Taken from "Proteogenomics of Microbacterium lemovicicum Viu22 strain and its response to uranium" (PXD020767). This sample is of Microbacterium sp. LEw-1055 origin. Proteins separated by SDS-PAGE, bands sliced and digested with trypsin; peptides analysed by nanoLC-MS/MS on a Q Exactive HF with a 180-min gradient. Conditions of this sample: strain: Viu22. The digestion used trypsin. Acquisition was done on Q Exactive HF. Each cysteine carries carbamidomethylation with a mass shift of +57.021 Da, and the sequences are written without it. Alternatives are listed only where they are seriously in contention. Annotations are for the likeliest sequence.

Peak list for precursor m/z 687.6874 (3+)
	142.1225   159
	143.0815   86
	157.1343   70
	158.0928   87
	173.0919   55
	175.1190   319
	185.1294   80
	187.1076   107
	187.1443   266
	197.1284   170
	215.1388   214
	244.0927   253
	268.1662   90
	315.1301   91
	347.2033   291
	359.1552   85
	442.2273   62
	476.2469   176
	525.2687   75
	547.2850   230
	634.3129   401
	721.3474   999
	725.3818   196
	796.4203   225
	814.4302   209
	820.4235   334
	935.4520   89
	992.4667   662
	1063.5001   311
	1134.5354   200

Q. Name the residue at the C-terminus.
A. Arginine, written R.

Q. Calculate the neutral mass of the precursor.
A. 2060.040 Da [(m/z − 1.00728) × 3].

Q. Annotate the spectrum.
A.
175.1190 → y1 +R
347.2033 → y3 +AT
476.2469 → y4 +E
547.2850 → y5 +A
634.3129 → y6 +S
721.3474 → y7 +S
820.4235 → y8 +V
935.4520 → y9 +D
992.4667 → y10 +G
1063.5001 → y11 +A
1134.5354 → y12 +A
215.1388 → b2 +LT
814.4302 → b9
158.0928 → y1-NH3
197.1284 → b2-H2O
268.1662 → b3-H2O
725.3818 → b8-H2O
796.4203 → b9-H2O
187.1443 → a2
143.0815 → internal AA
157.1343 → internal LA-CO
173.0919 → internal TA
185.1294 → internal LA
187.1076 → internal VS
244.0927 → internal AGD
315.1301 → internal AAGD
359.1552 → internal TAAD

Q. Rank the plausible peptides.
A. LTAADLASALAAGDVSSAEATR, 99%

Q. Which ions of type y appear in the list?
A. y1, y3, y4, y5, y6, y7, y8, y9, y10, y11 and y12.

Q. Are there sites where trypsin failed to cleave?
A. No missed cleavages.

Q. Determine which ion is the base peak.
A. The ion y7 gives the peak at m/z 721.3474; it corresponds to the last 7 residues (SSAEATR), charge 1+.